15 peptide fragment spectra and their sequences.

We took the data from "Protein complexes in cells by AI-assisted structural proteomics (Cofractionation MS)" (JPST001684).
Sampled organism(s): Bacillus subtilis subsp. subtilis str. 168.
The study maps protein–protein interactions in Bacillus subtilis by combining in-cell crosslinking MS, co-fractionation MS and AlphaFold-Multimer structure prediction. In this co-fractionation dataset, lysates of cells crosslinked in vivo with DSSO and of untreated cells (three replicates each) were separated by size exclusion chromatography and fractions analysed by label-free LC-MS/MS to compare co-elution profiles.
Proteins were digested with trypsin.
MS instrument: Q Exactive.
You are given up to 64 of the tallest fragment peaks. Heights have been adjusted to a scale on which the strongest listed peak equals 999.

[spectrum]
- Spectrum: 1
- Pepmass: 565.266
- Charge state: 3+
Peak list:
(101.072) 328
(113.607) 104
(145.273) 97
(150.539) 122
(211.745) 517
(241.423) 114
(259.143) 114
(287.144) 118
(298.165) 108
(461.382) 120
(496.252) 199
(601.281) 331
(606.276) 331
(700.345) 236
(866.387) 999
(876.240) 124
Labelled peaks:
ion	m/z
y6	606.28
y8	866.39
b5	601.28
b6	700.35
imm. Q	101.07
Sequence: KPNSC[+71.0371]VQPYGEDASK, good
Precursor neutral mass: 1692.776 Da

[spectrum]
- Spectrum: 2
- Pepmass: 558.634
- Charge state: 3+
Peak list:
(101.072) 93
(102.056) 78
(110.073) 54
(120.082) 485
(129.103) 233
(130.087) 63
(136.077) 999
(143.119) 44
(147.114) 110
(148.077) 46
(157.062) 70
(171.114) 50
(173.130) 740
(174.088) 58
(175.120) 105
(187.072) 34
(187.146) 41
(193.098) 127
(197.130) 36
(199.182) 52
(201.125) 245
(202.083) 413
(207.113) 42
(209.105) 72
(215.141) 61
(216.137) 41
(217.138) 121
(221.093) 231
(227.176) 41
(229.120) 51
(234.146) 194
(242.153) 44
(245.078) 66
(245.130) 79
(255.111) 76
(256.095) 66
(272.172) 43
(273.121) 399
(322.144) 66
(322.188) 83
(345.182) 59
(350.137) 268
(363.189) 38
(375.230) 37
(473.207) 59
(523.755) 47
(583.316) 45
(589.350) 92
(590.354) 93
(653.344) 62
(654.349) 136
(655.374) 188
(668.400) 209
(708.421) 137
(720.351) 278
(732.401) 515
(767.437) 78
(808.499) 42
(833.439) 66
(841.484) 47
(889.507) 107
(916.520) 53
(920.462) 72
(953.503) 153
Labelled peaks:
ion	m/z
y1	147.11
y2	234.15
y3	363.19
y6	720.35
y7	833.44
y8	920.46
b6	655.37
b8	841.48
y1-H2O	129.10
y1-NH3	130.09
y2-H2O	216.14
y3-H2O	345.18
imm. Q	101.07
imm. E	102.06
Sequence: KLQLDGVSLDELESK, good
PTMs: none
Precursor neutral mass: 1672.880 Da

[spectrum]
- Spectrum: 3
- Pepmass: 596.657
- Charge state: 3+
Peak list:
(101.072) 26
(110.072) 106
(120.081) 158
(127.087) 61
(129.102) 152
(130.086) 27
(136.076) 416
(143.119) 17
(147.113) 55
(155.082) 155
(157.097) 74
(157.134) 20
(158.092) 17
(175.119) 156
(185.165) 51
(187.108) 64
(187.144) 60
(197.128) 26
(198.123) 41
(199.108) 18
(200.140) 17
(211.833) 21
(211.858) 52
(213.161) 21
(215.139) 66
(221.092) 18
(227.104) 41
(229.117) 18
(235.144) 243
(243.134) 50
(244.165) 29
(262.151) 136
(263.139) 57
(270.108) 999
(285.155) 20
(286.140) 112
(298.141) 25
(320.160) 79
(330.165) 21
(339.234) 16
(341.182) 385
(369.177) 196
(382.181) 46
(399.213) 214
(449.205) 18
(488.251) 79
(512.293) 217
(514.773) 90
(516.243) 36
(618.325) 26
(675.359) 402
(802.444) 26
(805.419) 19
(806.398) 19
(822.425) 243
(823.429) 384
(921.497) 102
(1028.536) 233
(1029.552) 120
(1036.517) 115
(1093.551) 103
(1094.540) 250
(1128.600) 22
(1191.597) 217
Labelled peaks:
ion	m/z
y1	175.12
y5	618.33
y7	802.44
y9	1028.54
y9 2+	514.77
b2	263.14
b3	320.16
y1-NH3	158.09
a2	235.14
imm. Y	136.08
Sequence: VYGVEIVPEAIEDAKR, good
PTMs: none
Precursor neutral mass: 1786.949 Da

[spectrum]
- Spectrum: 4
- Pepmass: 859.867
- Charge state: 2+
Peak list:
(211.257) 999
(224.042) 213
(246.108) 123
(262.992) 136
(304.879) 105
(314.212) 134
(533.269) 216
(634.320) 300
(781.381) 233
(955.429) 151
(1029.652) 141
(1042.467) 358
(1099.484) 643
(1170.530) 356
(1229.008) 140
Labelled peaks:
ion	m/z
y5	533.27
y6	634.32
y7	781.38
y8	955.43
y9	1042.47
y10	1099.48
y11	1170.53
b3	246.11
Sequence: TGSTDSAGSC[+71.0371]FTGTAER, good
Precursor neutral mass: 1717.719 Da

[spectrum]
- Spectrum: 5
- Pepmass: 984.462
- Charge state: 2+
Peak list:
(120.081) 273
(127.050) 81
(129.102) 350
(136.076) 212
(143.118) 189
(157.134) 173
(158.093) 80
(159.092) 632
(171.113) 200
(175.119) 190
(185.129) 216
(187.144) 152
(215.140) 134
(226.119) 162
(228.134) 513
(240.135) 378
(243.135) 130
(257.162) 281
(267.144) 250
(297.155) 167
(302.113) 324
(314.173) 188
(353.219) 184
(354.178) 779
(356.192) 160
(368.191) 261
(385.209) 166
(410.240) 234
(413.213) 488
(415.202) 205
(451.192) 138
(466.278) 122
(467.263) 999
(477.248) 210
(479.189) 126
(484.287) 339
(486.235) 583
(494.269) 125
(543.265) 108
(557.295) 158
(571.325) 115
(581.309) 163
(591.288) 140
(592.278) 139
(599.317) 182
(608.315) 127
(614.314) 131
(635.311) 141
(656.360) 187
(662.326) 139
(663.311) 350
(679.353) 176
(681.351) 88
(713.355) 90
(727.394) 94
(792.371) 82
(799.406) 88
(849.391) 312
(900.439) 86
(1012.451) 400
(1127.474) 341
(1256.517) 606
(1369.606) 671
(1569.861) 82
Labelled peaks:
ion	m/z
y1	175.12
y6	792.37
y7	849.39
y8	1012.45
y9	1127.47
y10	1256.52
y11	1369.61
b2	185.13
b4	486.24
b5	599.32
y1-NH3	158.09
y2-NH3	257.16
b5-H2O	581.31
a2	157.13
a5	571.33
imm. Y	136.08
imm. W	159.09
Sequence: ALWDILEDYGC[+71.0371]TENVR, good
Precursor neutral mass: 1966.909 Da

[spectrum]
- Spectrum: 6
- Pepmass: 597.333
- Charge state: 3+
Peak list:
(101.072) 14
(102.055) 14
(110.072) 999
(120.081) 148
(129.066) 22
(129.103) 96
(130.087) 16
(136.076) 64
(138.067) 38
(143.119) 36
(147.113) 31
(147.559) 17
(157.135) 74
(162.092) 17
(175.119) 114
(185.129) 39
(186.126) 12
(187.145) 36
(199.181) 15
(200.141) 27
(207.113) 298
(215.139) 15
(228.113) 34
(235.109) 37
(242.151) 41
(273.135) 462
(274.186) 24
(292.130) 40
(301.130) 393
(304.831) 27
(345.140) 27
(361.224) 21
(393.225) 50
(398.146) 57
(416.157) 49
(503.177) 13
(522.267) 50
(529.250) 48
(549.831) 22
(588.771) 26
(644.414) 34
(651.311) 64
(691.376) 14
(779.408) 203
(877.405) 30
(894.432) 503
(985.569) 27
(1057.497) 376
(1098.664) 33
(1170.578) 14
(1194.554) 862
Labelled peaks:
ion	m/z
y1	175.12
y2	274.19
y5	644.41
y8	985.57
y9	1098.66
y9 2+	549.83
b2	235.11
b3	292.13
a2	207.11
imm. E	102.06
imm. F	120.08
Sequence: SFGADTILNNIKLEVR, good
PTMs: none
Precursor neutral mass: 1788.977 Da

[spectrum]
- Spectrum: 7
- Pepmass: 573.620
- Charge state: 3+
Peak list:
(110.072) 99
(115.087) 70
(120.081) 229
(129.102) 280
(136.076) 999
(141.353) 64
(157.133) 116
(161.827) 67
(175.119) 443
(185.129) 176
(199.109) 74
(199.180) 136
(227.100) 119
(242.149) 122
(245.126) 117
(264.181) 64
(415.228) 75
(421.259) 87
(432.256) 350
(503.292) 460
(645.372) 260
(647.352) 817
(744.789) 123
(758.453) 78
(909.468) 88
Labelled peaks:
ion	m/z
y1	175.12
y3	421.26
y5	647.35
y7	909.47
imm. F	120.08
imm. Y	136.08
Sequence: EYSSMIVYVPEFVR, good
PTMs: none
Precursor neutral mass: 1717.838 Da

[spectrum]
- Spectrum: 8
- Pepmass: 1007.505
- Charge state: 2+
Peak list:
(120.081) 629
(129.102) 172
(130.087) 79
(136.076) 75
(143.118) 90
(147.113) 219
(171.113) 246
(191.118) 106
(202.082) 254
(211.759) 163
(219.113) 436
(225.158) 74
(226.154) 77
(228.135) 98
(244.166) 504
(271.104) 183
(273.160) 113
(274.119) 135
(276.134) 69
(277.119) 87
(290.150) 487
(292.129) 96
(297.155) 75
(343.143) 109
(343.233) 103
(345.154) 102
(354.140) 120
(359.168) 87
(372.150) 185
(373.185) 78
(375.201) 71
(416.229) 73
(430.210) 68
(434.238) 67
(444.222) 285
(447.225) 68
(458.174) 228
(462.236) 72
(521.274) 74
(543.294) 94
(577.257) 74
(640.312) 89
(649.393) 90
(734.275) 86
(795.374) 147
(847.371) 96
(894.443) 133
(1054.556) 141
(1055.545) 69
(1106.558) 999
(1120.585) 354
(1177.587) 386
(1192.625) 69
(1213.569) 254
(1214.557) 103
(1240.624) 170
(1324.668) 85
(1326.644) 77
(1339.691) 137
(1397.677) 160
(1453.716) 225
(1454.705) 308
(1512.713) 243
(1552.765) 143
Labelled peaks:
ion	m/z
y1	147.11
y5	649.39
y9	1106.56
y10	1177.59
y11	1324.67
y13	1552.77
b2	171.11
b4	375.20
b5	462.24
y1-H2O	129.10
y1-NH3	130.09
b5-H2O	444.22
a2	143.12
a5	434.24
FGS-H2O internal	274.12
AFG internal	276.13
FGS internal	292.13
APC[+71.0371] internal	343.14
IDFA internal	447.23
PC[+71.0371]AD internal	458.17
imm. F	120.08
Sequence: VAFGSIDFAPC[+71.0371]ADFELLK, good
Precursor neutral mass: 2012.995 Da

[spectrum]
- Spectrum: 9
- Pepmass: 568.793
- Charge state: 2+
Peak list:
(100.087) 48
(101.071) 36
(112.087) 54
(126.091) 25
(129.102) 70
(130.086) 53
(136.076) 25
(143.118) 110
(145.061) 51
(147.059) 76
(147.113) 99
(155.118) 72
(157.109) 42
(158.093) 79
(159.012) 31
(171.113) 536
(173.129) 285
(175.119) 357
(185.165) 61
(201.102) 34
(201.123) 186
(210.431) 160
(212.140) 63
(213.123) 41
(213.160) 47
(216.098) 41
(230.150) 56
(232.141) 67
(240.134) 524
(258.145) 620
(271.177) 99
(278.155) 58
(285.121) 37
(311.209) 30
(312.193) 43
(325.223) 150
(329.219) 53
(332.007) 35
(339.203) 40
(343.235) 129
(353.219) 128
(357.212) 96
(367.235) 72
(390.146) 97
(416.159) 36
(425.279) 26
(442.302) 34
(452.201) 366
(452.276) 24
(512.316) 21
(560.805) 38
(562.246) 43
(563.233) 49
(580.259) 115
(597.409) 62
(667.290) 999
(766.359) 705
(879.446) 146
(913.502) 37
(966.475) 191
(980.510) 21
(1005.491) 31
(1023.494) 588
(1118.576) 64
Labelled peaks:
ion	m/z
y1	147.11
y2	278.16
y3	452.20
y4	580.26
y5	667.29
y6	766.36
y7	879.45
y8	966.48
y9	1023.49
b2	171.11
b3	258.15
y1-H2O	129.10
y1-NH3	130.09
y4-H2O	562.25
y4-NH3	563.23
y9-H2O	1005.49
b3-H2O	240.13
b4-H2O	353.22
a2	143.12
a3	230.15
GS internal	145.06
SL-CO internal	173.13
LV-CO internal	185.17
SL internal	201.12
LV internal	213.16
SQ internal	216.10
GSLV internal	357.21
SQC[+71.0371] internal	390.15
imm. Q	101.07
Sequence: IGSLVSQC[+71.0371]MK, good
Precursor neutral mass: 1135.571 Da

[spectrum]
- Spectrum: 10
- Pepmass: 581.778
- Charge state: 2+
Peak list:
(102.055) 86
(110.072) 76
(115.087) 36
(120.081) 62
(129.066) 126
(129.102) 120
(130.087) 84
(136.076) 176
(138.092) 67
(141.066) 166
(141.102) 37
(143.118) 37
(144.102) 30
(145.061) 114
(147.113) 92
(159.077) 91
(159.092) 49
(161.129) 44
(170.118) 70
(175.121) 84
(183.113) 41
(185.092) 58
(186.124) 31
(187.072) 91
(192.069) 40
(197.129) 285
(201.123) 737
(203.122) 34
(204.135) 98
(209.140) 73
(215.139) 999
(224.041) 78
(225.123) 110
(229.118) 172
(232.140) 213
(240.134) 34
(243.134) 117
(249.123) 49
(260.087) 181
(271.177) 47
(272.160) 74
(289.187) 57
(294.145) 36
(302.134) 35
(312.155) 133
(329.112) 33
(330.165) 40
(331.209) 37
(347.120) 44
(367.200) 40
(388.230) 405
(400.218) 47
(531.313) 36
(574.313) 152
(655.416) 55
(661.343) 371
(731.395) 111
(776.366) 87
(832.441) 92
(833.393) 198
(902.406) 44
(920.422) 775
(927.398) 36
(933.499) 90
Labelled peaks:
ion	m/z
y1	175.12
y2	232.14
y3	331.21
y4	388.23
y5	574.31
y6	661.34
y7	776.37
y8	833.39
y9	920.42
b2	243.13
b3	330.17
y9-H2O	902.41
b2-H2O	225.12
b3-H2O	312.16
a1	102.06
a2	215.14
SG internal	145.06
IS-H2O internal	183.11
IS internal	201.12
SGD internal	260.09
SGDS internal	347.12
imm. W	159.09
Sequence: EISGDSWGVGR, firm
PTMs: none
Precursor neutral mass: 1161.541 Da

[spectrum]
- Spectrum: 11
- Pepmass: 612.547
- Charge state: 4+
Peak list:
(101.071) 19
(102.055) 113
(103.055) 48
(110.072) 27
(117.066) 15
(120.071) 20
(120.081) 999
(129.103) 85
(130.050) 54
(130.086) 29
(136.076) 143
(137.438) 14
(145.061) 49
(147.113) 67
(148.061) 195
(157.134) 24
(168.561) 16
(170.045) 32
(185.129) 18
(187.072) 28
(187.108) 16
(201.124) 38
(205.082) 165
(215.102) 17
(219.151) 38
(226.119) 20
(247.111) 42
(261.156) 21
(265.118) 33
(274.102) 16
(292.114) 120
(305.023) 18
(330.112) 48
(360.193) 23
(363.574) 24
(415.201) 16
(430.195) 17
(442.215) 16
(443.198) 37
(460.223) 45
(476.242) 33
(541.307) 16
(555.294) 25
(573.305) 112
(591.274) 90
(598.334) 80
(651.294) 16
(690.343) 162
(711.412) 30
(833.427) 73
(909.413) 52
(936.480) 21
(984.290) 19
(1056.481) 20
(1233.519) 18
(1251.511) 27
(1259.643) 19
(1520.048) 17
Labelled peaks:
ion	m/z
y1	147.11
y2	261.16
y5	591.27
y6	690.34
y8	936.48
y1-H2O	129.10
y1-NH3	130.09
b10-H2O	1233.52
a1	102.06
a2	265.12
VD-CO internal	187.11
VD internal	215.10
VDNT internal	430.20
imm. F	120.08
imm. Y	136.08
Sequence: EYEVKNETEEFLFVVDNTNK, good
PTMs: none
Precursor neutral mass: 2446.159 Da

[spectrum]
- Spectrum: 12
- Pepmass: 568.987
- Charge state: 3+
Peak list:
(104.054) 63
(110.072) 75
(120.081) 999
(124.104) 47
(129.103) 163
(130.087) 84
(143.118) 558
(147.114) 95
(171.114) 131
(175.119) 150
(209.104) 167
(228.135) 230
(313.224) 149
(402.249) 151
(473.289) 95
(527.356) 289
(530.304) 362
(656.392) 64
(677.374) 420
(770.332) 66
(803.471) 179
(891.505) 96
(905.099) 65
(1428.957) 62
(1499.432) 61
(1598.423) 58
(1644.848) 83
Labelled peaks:
ion	m/z
y1	175.12
y4	402.25
y5	473.29
y6	530.30
y7	677.37
y9	891.51
b2	171.11
b3	228.14
a2	143.12
imm. M	104.05
imm. F	120.08
Sequence: GLGIINVM[Oxidation]TLFGAGAVR, firm
PTMs: oxidation on M8
Precursor neutral mass: 1703.939 Da

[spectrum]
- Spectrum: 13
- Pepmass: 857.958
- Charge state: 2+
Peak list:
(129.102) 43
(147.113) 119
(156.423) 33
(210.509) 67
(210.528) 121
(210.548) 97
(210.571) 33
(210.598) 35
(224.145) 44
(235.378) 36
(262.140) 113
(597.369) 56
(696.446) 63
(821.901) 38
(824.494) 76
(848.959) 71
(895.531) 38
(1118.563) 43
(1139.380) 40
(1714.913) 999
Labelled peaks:
ion	m/z
y1	147.11
y2	262.14
y11	1118.56
b5	597.37
b6	696.45
b7	824.49
b8	895.53
y1-H2O	129.10
p-H2O 2+	848.96
p	1714.91
Sequence: VRELVVQAGNTGTQDK, good
PTMs: none
Precursor neutral mass: 1713.901 Da

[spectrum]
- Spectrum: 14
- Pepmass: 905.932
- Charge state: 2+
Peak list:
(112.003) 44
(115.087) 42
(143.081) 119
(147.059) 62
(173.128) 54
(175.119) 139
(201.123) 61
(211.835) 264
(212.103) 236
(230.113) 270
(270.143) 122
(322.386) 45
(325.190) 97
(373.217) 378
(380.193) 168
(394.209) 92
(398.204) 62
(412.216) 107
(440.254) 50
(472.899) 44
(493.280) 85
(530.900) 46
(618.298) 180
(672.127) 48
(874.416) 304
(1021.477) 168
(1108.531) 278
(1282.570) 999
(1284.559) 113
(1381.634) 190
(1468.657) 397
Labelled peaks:
ion	m/z
y1	175.12
y3	373.22
y6	618.30
y9	874.42
y10	1021.48
y11	1108.53
y12	1282.57
y13	1381.63
y14	1468.66
b2	143.08
b3	230.11
b3-H2O	212.10
b4-H2O	325.19
b5-H2O	412.22
a2	115.09
SL-CO internal	173.13
SL internal	201.12
Sequence: AASLSVC[+71.0371]SFGAQGGMPTR, good
Precursor neutral mass: 1809.849 Da

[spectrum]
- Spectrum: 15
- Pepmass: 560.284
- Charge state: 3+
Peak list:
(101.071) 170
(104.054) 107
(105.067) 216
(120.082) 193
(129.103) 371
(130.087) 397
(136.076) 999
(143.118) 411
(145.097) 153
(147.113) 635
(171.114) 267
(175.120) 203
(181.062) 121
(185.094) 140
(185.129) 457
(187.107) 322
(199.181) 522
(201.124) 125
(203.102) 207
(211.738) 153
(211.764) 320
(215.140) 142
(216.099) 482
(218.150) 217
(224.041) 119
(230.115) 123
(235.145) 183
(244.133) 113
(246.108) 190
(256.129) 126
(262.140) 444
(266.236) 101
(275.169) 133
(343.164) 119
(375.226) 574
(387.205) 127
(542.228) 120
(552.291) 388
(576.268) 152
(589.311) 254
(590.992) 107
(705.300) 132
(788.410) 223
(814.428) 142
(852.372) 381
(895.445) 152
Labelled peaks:
ion	m/z
y1	147.11
y2	275.17
y4	589.31
y6	788.41
y9 2+	552.29
b2	216.10
b6	576.27
y1-H2O	129.10
y1-NH3	130.09
imm. Q	101.07
Sequence: SQTTASITTAQWQQK, good
PTMs: none
Precursor neutral mass: 1677.830 Da